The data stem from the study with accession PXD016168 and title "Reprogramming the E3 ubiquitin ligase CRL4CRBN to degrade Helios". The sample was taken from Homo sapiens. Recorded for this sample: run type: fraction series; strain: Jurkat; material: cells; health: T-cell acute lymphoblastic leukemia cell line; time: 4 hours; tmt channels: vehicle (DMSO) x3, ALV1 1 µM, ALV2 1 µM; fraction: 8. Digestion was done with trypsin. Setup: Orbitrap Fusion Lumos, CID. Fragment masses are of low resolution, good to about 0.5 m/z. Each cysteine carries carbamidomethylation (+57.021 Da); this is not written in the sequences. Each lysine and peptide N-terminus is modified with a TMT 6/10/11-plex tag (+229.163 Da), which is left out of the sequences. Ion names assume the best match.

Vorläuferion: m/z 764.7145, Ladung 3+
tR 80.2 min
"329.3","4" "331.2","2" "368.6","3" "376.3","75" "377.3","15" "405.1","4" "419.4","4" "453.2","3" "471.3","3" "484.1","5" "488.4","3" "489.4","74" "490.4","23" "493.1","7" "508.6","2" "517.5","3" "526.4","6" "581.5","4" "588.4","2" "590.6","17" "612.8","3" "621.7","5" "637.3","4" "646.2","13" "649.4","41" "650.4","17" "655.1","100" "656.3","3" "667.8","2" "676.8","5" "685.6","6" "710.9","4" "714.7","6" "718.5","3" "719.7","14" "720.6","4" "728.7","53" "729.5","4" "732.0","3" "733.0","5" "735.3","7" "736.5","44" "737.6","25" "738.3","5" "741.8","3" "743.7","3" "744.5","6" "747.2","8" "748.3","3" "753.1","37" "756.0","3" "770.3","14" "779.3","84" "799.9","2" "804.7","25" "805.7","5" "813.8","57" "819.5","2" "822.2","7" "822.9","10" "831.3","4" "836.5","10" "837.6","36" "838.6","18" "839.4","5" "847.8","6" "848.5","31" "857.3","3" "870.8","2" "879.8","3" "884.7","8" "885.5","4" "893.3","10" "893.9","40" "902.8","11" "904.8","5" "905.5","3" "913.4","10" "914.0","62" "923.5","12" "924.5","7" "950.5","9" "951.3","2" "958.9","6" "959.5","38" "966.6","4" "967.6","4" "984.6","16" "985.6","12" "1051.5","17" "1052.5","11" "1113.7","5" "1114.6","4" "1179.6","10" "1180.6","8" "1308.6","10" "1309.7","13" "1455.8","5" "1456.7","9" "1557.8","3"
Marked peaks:
655.1  b(10)++
779.3  y(11)++ or b(12)++
376.3  y(1)
489.4  y(2)
728.7  b(11)++ or y(10)++
736.5  y(4)
649.4  y(3)
837.6  y(5)
737.6  y(4) M+1
490.4  y(2) M+1
838.6  y(5) M+1
590.6  b(9)++
1051.5  b(8)
650.4  y(3) M+1
984.6  y(6)
377.3  y(1) M+1
985.6  y(6) M+1
923.5  b(7)
1052.5  b(8) M+1
902.8  b(14)++
1179.6  b(9)
836.5  b(6)
893.3  b(14)-H2O++
1308.6  b(10)
1456.7  y(10)
1180.6  b(9) M+1
924.5  b(7) M+1
735.3  b(5)
526.4  b(8)++
685.6  y(9)++
1113.7  y(7)
1455.8  b(11)
967.6  y(6)-NH3
966.6  y(6)-H2O
1114.6  y(7) M+1
329.3  b(1)
905.5  b(7)-H2O
718.5  y(4)-H2O
1557.8  y(11)
819.5  y(5)-H2O
588.4  b(4)
Candidate sequences:
#1 VGSDM(+15.99)TSQQEFTSCLK (99%)
Mods: oxidation on M5
Share of listed intensity explained: 59%
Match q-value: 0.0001
Protein: Peroxisomal biogenesis factor 19 (PEX19, P40855)
Position in protein: 115-130
Observed mass: 2291.122 Da
Stretches of unproven order: G2-D4